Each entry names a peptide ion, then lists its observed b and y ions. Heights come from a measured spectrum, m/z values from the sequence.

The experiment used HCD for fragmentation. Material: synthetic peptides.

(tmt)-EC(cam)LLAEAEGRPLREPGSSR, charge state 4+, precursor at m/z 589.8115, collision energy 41
```text
(519.243, 999) = b2;
(632.328, 939) = b3;
(503.257, 659) = y5;
(745.412, 400) = b4;
(175.119, 310) = y1;
(404.558, 280) = y11+++;
(499.773, 270) = y9++;
(359.213, 250) = b1;
(471.252, 250) = y13+++;
(816.449, 220) = b5;
(728.377, 140) = b11++;
(806.414, 140) = y15++;
(945.491, 130) = b6;
(575.649, 120) = b13+++;
(606.334, 100) = y11++;
(406.204, 80) = y4;
(784.919, 80) = b12++;
(666.678, 70) = y18+++;
(706.374, 70) = y13++;
(862.969, 70) = b13++;
(770.895, 60) = y14++;
(262.151, 50) = y2;
(919.498, 50) = y17++;
(537.945, 40) = y15+++;
(679.850, 40) = b10++;
(999.513, 40) = y18++;
(252.132, 30) = y5++;
(998.538, 30) = y9;
(1016.528, 30) = b7;
(1145.571, 30) = b8;
(349.183, 20) = y3;
(394.704, 20) = y7++;
(447.573, 20) = y12+++;
(451.246, 20) = y8++;
(514.266, 20) = y14+++;
(613.334, 20) = y17+++;
(618.663, 20) = b14+++;
(670.855, 20) = y12++;
(728.042, 20) = b18+++;
(333.517, 10) = y9+++;
(577.823, 10) = y10++
```

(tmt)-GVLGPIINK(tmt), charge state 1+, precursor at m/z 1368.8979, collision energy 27
```text
(870.561, 999) = y6;
(879.586, 849) = b7;
(813.540, 539) = y5;
(766.502, 509) = b6;
(983.645, 480) = y7;
(603.403, 420) = y3;
(490.319, 380) = y2;
(993.629, 380) = b8;
(376.276, 290) = y1;
(499.344, 280) = b3;
(1082.714, 180) = y8;
(386.260, 120) = b2;
(556.366, 110) = b4
```

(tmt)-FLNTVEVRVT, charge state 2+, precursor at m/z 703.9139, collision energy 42
```text
(705.413, 999) = b4;
(933.524, 769) = b6;
(474.303, 689) = y4;
(604.366, 629) = b3;
(377.239, 589) = b1;
(804.482, 480) = b5;
(1030.589, 360) = y9;
(490.323, 340) = b2;
(594.851, 310) = b8++;
(917.505, 220) = y8;
(1032.593, 200) = b7;
(803.462, 150) = y7;
(702.414, 110) = y6;
(1188.694, 110) = b8;
(603.346, 100) = y5;
(375.235, 70) = y3;
(219.134, 60) = y2;
(120.066, 30) = y1
```

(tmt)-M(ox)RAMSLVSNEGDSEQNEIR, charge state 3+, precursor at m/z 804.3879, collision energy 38
```text
(875.422, 999) = y7;
(288.203, 779) = y2;
(1047.470, 759) = y9;
(175.119, 579) = y1;
(659.347, 390) = y5;
(1377.588, 300) = y12;
(788.390, 260) = y6;
(531.289, 250) = y4;
(1176.513, 240) = y10;
(468.254, 220) = b6++;
(517.788, 210) = b7++;
(990.449, 200) = y8;
(618.326, 180) = b9++;
(768.871, 150) = b12++;
(1290.556, 150) = y11;
(411.712, 140) = b5++;
(561.304, 130) = b8++;
(682.847, 130) = b10++;
(417.246, 110) = y3;
(822.416, 80) = b5;
(935.500, 70) = b6;
(1476.656, 70) = y13;
(876.908, 60) = b14++;
(604.344, 50) = b3;
(1017.979, 50) = y18++;
(940.938, 40) = b15++;
(267.157, 30) = b2++
```

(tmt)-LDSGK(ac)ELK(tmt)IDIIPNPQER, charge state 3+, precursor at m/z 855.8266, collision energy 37
```text
(800.472, 999) = b10++;
(740.369, 609) = y6;
(857.014, 609) = b11++;
(966.537, 440) = y8;
(458.281, 430) = b2;
(175.119, 400) = y1;
(686.416, 340) = b8++;
(913.556, 230) = b12++;
(1081.564, 200) = y9;
(901.483, 190) = b6;
(853.453, 180) = y7;
(343.254, 170) = b1;
(529.273, 160) = y4;
(742.958, 160) = b9++;
(1194.648, 130) = y10;
(772.440, 100) = b5;
(1054.599, 90) = y16++;
(1196.180, 90) = b17++;
(1014.567, 80) = b7;
(1019.103, 80) = b14++;
(1112.113, 80) = y17++;
(832.998, 70) = y12++;
(545.313, 60) = b3;
(304.162, 50) = y2
```

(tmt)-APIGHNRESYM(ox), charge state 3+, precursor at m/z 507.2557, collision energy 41
```text
(301.207, 999) = b1;
(568.366, 450) = b4;
(166.053, 220) = y1;
(511.344, 200) = b3;
(398.260, 130) = b2;
(596.325, 120) = b9++;
(552.809, 80) = b8++;
(815.335, 70) = y6;
(488.288, 60) = b7++;
(353.216, 50) = b5++;
(705.424, 50) = b5;
(329.117, 30) = y2;
(410.237, 30) = b6++;
(701.292, 20) = y5;
(819.467, 20) = b6
```

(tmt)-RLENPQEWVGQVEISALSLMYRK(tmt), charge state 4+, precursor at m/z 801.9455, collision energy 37
```text
(912.516, 999) = y14++;
(548.801, 812) = b7++;
(641.841, 648) = b8++;
(770.442, 571) = y11++;
(819.976, 329) = y12++;
(691.375, 296) = b9++;
(484.280, 285) = b6++;
(705.921, 274) = y10++;
(376.276, 263) = y1;
(649.379, 252) = y9++;
(783.915, 241) = b11++;
(1096.595, 241) = b7;
(962.050, 230) = y15++;
(884.005, 176) = y13++;
(470.286, 165) = y5++;
(719.886, 143) = b10++;
(1055.090, 110) = y16++;
(1297.750, 99) = y9;
(742.441, 88) = b4;
(1026.597, 88) = y6;
(371.724, 66) = b4++;
(420.250, 66) = b5++;
(897.970, 66) = b13++;
(1119.611, 66) = y17++;
(1210.718, 66) = y8;
(1282.674, 66) = b8;
(1438.764, 66) = b10;
(605.863, 55) = y8++;
(833.449, 55) = b12++;
(967.552, 55) = b6;
(1139.681, 55) = y7;
(1410.834, 55) = y10;
(314.703, 44) = b3++;
(1381.743, 44) = b9;
(1539.877, 44) = y11;
(695.440, 33) = y3
```

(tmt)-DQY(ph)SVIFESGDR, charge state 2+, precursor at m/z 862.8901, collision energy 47
```text
(175.119, 999) = y1;
(345.197, 689) = b1;
(473.256, 380) = b2;
(434.199, 370) = y4;
(803.317, 310) = b4;
(716.285, 200) = b3;
(902.386, 160) = b5;
(710.310, 140) = y6;
(347.167, 120) = y3;
(823.394, 90) = y7;
(563.242, 70) = y5;
(290.146, 60) = y2;
(1009.495, 40) = y9;
(922.463, 30) = y8
```

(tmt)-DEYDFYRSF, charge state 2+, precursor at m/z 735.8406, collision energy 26
```text
(752.330, 999) = b4;
(719.351, 879) = y5;
(609.785, 410) = b7++;
(899.398, 220) = b5;
(653.301, 140) = b8++;
(1126.484, 130) = y8;
(345.197, 110) = b1;
(474.240, 110) = b2;
(997.441, 100) = y7;
(1062.462, 100) = b6;
(253.118, 60) = y2;
(572.283, 40) = y4;
(637.303, 40) = b3;
(834.378, 40) = y6;
(166.086, 20) = y1;
(409.219, 20) = y3
```

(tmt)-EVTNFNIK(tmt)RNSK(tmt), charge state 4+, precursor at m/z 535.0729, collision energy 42
```text
(673.372, 999) = b4;
(359.213, 866) = b1;
(458.281, 733) = b2;
(559.329, 733) = b3;
(376.276, 666) = y1;
(463.308, 466) = y2;
(577.351, 466) = y3;
(593.693, 400) = y11+++;
(840.501, 266) = y10++;
(560.670, 200) = y10+++;
(702.916, 200) = b8++;
(820.440, 200) = b5;
(934.483, 200) = b6;
(526.988, 133) = y9+++;
(659.422, 133) = y7++;
(789.978, 133) = y9++;
(890.036, 133) = y11++;
(367.230, 67) = y4++;
(401.936, 67) = y6+++;
(488.973, 67) = y8+++;
(520.980, 67) = b9+++;
(545.858, 67) = y5++;
(558.995, 67) = b10+++;
(588.005, 67) = b11+++;
(732.956, 67) = y8++;
(733.452, 67) = y4
```

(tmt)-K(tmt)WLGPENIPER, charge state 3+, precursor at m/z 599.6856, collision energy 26
```text
(811.969, 999) = b10++;
(698.921, 929) = b8++;
(443.799, 859) = b3++;
(175.119, 649) = y1;
(911.458, 539) = y8;
(585.358, 519) = b6++;
(472.310, 380) = b4++;
(642.379, 370) = b7++;
(387.257, 260) = b2++;
(294.218, 210) = b1++;
(628.341, 170) = y5;
(401.214, 140) = y3;
(854.437, 130) = y7;
(1024.542, 130) = y9;
(1210.621, 100) = y10;
(427.722, 80) = y7++
```

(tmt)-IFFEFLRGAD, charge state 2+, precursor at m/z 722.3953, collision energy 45
```text
(766.434, 999) = b4;
(343.254, 819) = b1;
(490.323, 739) = b2;
(637.391, 490) = b3;
(678.357, 270) = y6;
(913.502, 230) = b5;
(418.204, 170) = y4;
(1101.536, 160) = y9;
(134.045, 100) = y1;
(531.289, 100) = y5;
(954.468, 90) = y8;
(205.082, 60) = y2;
(591.847, 50) = b7++;
(807.400, 50) = y7;
(1026.586, 50) = b6;
(262.103, 10) = y3
```

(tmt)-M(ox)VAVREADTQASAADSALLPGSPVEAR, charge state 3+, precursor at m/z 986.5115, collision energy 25
```text
(812.426, 999) = y8;
(1073.554, 772) = b19++;
(1017.012, 409) = b18++;
(881.436, 272) = b15++;
(960.470, 272) = b17++;
(925.510, 227) = y9;
(559.297, 182) = b8++;
(1038.594, 136) = y10;
(1196.663, 136) = y12;
(246.156, 91) = y2;
(406.717, 91) = y8++;
(788.404, 91) = b13++;
(823.922, 91) = b14++;
(924.952, 91) = b16++;
(1109.631, 45) = y11;
(1311.690, 45) = y13
```